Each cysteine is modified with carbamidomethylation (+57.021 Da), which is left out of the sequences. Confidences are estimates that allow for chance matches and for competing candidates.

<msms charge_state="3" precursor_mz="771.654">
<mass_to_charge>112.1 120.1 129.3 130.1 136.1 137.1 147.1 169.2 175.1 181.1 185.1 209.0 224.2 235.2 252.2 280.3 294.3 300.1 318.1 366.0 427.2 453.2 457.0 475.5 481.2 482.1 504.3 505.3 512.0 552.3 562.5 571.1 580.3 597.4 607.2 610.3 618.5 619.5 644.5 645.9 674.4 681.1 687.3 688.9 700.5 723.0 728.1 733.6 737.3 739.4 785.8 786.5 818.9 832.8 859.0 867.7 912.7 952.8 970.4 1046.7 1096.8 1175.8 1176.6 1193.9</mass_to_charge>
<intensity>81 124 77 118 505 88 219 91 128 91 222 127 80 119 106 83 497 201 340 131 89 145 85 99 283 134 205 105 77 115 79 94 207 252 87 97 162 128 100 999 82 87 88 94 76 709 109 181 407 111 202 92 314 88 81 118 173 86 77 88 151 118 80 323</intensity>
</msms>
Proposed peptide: DSDYVYPS(+79.97)LESDEDNPIFK (confidence 65%) or DSDYVYPSLES(+79.97)DEDNPIFK (confidence 30%)
Too few site-determining ions to place the modification firmly.
Peak annotations for the first candidate: imm F (120.1) | y1-H2O (129.3) | y1-NH3 (130.1) | imm Y (136.1) | y1 (147.1) | a2 (175.1) | b2-H2O (185.1) | y2 (294.3) | b3-H2O (300.1) | b3 (318.1) | a4 (453.2) | b4 (481.2) | y4 (504.3) | b9-H3PO4(2+) (512.0) | b5 (580.3) | y10(2+) (597.4) | y5 (618.5) | y12(2+) (737.3) | parent-H3PO4(3+) (739.4) | y13(2+) (785.8)

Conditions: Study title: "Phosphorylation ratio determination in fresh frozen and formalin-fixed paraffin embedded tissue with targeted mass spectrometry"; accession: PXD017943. Sample source (organism): Homo sapiens. Recorded for this sample: material: fresh frozen brain tissue; clinical group: glioblastoma multiforme. These spectra were measured on Orbitrap Fusion Lumos. Fragment m/z values are accurate only to about 0.5.